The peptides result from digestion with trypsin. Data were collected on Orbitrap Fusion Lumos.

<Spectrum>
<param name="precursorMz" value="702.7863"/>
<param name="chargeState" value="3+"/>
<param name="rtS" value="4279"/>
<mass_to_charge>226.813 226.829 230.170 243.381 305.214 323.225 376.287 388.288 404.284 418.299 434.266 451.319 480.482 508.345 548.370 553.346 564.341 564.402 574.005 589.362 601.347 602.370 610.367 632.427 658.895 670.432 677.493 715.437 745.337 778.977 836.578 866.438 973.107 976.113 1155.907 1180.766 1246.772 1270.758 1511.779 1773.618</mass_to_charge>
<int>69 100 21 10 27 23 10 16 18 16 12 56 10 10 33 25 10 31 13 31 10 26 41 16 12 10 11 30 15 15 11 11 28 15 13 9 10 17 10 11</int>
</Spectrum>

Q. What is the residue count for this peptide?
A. Number of residues: 11.

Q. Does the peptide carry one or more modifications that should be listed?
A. Yes, specifically a TMTpro tag on the N-terminus, a TMTpro tag on K2 and a TMTpro tag on K11.

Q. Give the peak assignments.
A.
  451.32 y1 +K(tmtpro)
  564.40 y2 +L
  677.49 y3 +L
  1270.76 y9
  404.28 b1 +(tmtpro)-V
  836.58 b2 +K(tmtpro)
  553.35 b5 2+ +PGD
  610.37 b6 2+ +N
  658.90 b7 2+ +P
  715.44 b8 2+ +L
  376.29 a1
  305.21 cleaved tag

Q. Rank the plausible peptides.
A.
1) (tmtpro)-VK(tmtpro)PGDNPLLLK(tmtpro) [almost certain]

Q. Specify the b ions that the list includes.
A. b1, b2, b5, b6, b7 and b8.

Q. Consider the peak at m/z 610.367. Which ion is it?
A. Ion b6 2+ is the peak at m/z 610.367: the first 6 residues (VKPGDN), charge 2+.

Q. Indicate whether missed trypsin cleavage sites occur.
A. No.